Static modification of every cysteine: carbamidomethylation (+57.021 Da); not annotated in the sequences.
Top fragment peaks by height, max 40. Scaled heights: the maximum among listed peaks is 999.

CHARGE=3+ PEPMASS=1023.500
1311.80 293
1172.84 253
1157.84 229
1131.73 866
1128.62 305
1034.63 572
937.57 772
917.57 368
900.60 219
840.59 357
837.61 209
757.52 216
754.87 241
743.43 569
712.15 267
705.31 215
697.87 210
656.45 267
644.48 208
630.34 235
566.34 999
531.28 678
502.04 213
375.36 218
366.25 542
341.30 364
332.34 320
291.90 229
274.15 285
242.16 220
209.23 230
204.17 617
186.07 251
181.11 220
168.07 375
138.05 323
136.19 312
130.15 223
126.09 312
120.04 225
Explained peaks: none
Assignment: no reliable match

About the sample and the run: The sample was prepared from Homo sapiens. Sample conditions: material: fresh frozen brain tissue; clinical group: glioblastoma multiforme. Instrument: Orbitrap Fusion Lumos. Low-resolution MS/MS; allow 0.5 m/z on fragment masses.